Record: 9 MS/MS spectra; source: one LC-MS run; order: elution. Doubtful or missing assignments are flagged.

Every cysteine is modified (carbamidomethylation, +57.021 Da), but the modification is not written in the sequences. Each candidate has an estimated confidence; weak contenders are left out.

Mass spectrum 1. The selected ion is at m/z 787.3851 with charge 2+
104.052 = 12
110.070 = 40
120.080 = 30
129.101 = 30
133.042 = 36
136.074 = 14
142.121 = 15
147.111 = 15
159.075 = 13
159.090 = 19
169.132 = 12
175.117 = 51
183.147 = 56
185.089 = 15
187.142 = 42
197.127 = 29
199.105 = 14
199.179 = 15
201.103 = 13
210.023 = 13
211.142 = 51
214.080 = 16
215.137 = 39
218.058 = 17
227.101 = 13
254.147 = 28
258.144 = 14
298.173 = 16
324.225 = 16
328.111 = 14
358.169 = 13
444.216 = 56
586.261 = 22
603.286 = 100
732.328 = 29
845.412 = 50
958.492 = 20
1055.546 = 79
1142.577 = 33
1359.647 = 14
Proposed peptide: LTGCSPIIEPMAER
Chance of being right: 0.99
Elemental formula: C66H112N18O22S2
Measured neutral mass: 1572.756 Da
Peak labels:
104.052 → imm M
133.042 → imm C(cam)
159.075 → int TG
175.117 → y_1
183.147 → int PI-CO
185.089 → int SP
187.142 → a_2
197.127 → b_2-H2O
199.105 → int EP-CO
211.142 → int PI
215.137 → b_2
218.058 → int GC
227.101 → int EP
254.147 → b_3-H2O
298.173 → int SPI
324.225 → int PII
358.169 → y_3-NH3
586.261 → y_5-NH3
603.286 → y_5
732.328 → y_6
845.412 → y_7
958.492 → y_8
1055.546 → y_9
1142.577 → y_10

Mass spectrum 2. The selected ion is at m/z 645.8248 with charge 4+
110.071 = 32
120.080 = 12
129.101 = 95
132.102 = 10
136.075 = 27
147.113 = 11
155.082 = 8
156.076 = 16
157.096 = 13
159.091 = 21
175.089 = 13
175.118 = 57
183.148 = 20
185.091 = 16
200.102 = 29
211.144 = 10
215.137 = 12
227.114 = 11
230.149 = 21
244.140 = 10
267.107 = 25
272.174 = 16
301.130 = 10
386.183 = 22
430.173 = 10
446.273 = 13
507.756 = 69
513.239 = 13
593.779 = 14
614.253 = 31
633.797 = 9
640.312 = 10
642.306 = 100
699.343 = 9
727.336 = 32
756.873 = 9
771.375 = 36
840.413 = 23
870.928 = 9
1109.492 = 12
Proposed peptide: SPYHEIIVETKPGDSRPPWTDR
Chance of being right: 0.90
Elemental formula: C115H174N32O36
Measured neutral mass: 2579.270 Da
Peak labels:
110.071 → imm H
136.075 → imm Y
155.082 → int PG
157.096 → a_2
159.091 → imm W
175.118 → y_1
185.091 → b_2
230.149 → int TK
244.140 → int SR
267.107 → int HE
301.130 → int YH
507.756 → y_8++
513.239 → int PGDSR
593.779 → y_10++
614.253 → b_5
633.797 → y_11-NH3++
642.306 → y_11++
699.343 → a_6
727.336 → b_6
756.873 → y_13++
771.375 → y_6
840.413 → b_7
870.928 → y_15++

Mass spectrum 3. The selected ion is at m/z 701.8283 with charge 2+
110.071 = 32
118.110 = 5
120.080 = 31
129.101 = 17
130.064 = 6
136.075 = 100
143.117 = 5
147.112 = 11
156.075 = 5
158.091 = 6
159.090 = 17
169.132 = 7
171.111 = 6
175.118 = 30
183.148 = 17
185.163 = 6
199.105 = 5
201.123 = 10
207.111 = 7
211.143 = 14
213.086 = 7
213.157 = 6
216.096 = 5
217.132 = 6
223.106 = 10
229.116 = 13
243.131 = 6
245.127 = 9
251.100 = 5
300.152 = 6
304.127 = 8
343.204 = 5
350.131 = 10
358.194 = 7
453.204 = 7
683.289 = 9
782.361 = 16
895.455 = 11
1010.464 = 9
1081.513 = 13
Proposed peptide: ASYADLVTEYDR
Chance of being right: 0.99
Elemental formula: C61H91N15O23
Measured neutral mass: 1401.642 Da
Peak labels:
136.075 → imm Y
158.091 → y_1-NH3
175.118 → y_1
185.163 → int LV-CO
201.123 → int VT
213.157 → int LV
223.106 → int SY-CO
229.116 → int DL
251.100 → int SY
300.152 → int ADL
304.127 → b_3-H2O
350.131 → int YAD
453.204 → y_3
683.289 → y_5
782.361 → y_6
895.455 → y_7
1010.464 → y_8
1081.513 → y_9

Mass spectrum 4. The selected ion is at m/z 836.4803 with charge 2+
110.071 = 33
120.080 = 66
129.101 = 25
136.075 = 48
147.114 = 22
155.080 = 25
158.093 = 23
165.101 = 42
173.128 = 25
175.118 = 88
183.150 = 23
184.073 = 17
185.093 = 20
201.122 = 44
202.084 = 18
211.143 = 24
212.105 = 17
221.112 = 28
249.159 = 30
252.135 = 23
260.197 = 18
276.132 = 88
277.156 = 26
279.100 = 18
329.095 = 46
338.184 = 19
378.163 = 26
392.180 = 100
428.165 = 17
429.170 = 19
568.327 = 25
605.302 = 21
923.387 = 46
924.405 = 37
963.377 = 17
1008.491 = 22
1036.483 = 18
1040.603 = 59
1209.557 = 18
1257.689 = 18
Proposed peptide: FQVTRPNLETVLVR
Chance of being right: 0.60
Measured neutral mass: 1670.946 Da
Peak labels:
120.080 → imm F
158.093 → y_1-NH3
175.118 → y_1
276.132 → b_2
1040.603 → y_9

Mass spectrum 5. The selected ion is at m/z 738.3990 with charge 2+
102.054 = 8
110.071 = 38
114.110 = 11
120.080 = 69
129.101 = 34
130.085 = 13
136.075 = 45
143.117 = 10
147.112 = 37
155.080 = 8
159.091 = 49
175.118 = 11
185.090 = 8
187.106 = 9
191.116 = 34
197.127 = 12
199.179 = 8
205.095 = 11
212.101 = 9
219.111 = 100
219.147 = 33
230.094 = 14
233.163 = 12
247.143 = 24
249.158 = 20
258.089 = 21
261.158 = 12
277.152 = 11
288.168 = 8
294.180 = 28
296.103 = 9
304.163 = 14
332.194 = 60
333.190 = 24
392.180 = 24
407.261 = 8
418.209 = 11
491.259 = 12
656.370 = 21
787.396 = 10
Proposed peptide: LYDVVVMPGGLGGAK
Chance of being right: 0.90
Elemental formula: C67H110N16O19S
Taxon: Clonorchis sinensis
Measured neutral mass: 1474.783 Da
Peak labels:
129.101 → y_1-H2O
130.085 → y_1-NH3
136.075 → imm Y
147.112 → y_1
212.101 → int PGG
249.158 → a_2
277.152 → b_2
332.194 → y_4
392.180 → b_3
491.259 → b_4
656.370 → y_8

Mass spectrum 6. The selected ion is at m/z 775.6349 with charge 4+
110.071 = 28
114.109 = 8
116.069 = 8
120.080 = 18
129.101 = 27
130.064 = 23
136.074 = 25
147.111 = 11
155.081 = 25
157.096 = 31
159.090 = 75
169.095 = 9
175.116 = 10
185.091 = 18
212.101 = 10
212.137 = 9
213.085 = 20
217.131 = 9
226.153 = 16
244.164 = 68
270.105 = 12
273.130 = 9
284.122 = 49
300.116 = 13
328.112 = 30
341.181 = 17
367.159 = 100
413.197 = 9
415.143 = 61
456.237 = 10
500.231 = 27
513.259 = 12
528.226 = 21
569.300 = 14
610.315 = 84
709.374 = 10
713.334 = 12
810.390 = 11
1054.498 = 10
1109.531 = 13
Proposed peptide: SPDDIPADIPDKKEDPPFINWVPGPDPK
Chance of being right: 0.90
Elemental formula: C142H211N33O45
Measured neutral mass: 3098.510 Da
Peak labels:
120.080 → imm F
129.101 → y_1-H2O
147.111 → y_1
155.081 → int PG
157.096 → a_2
159.090 → imm W
169.095 → int PA
185.091 → b_2
213.085 → int PD
226.153 → y_2-H2O
244.164 → y_2
270.105 → int GPD
284.122 → int PAD
300.116 → b_3
328.112 → int PDD
341.181 → y_3-H2O
367.159 → int PGPD
415.143 → b_4
456.237 → y_4
500.231 → a_5
513.259 → y_5
528.226 → b_5
569.300 → int PPFIN
610.315 → y_6
709.374 → y_7

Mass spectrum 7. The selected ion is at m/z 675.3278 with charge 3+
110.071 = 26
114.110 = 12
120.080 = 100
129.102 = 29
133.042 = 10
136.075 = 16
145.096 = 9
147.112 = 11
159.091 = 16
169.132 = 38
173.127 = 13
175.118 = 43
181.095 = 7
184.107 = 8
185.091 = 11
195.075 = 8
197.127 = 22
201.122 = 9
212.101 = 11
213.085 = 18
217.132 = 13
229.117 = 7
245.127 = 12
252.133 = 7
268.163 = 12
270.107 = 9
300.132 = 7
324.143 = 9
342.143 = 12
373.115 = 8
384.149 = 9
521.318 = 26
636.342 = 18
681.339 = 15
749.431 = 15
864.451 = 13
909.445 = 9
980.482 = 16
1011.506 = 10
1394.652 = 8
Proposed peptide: NPFASLPDGNFDIDAFKR
Chance of being right: 0.90
Elemental formula: C92H134N24O28
Measured neutral mass: 2022.962 Da
Peak labels:
120.080 → imm F
173.127 → int SL-CO
175.118 → y_1
184.107 → a_2
185.091 → int PD-CO
195.075 → b_2-NH3
201.122 → int SL
212.101 → b_2
213.085 → int PD
217.132 → y_3-NH3++
229.117 → int DI
245.127 → int PF
270.107 → int PDG
342.143 → b_3-NH3
384.149 → int PDGN
521.318 → y_4
636.342 → y_5
749.431 → y_6
864.451 → y_7
1011.506 → y_8
1394.652 → y_12

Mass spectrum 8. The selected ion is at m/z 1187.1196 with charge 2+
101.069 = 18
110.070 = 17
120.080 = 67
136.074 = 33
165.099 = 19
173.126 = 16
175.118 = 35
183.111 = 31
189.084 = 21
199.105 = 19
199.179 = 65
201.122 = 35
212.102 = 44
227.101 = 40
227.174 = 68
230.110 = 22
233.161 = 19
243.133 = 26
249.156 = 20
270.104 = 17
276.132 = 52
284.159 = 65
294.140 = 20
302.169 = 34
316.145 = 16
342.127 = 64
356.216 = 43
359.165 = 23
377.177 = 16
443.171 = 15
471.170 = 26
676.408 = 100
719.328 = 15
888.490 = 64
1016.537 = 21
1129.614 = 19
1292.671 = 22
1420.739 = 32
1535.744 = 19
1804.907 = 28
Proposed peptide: LLEVNPATDQYLQPDGAFLLR
Chance of being right: 0.90
Elemental formula: C108H169N27O33
Measured neutral mass: 2372.225 Da
Peak labels:
101.069 → imm Q
120.080 → imm F
136.074 → imm Y
175.118 → y_1
199.179 → a_2
212.102 → int NP
227.174 → b_2
243.133 → int LE
270.104 → int PDG
276.132 → int GAF
356.216 → b_3
676.408 → y_6
888.490 → y_8
1016.537 → y_9
1129.614 → y_10
1292.671 → y_11
1420.739 → y_12
1804.907 → y_16

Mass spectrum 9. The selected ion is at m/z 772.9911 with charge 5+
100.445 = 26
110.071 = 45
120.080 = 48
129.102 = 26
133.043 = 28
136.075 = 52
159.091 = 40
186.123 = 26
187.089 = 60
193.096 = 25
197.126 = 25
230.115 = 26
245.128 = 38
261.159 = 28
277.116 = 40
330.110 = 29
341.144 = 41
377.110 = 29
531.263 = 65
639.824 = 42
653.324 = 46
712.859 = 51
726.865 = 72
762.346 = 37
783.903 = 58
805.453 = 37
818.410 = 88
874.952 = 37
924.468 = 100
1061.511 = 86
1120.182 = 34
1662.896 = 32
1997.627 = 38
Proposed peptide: RHPTFVADHPFFISLVCDTMVPVFVGHVAKPENP
Chance of being right: 0.60
Measured neutral mass: 3859.919 Da
Peak labels:
110.071 → imm H
120.080 → imm F
133.043 → imm C(cam)
197.126 → int VP
230.115 → y_2
245.128 → int PF
261.159 → int FI
341.144 → y_3-H2O
377.110 → int CDT
531.263 → b_9++
653.324 → b_11++
726.865 → b_12++
818.410 → b_14-NH3++
874.952 → b_15-NH3++
924.468 → b_8
1061.511 → b_9

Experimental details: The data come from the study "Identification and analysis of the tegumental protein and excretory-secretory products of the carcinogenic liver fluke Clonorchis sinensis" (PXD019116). The study's record names Rattus norvegicus and Clonorchis sinensis. Proteins in urea lysis buffer were acetone precipitated, reduced, alkylated and trypsin digested, then desalted on Strata X SPE. NanoLC (EASY-nLC 1000, C18) coupled to an LTQ Orbitrap Elite, data-dependent top-20 HCD. Sample conditions: time: adult stage. The proteins had been digested by trypsin. The instrument was LTQ Orbitrap Elite.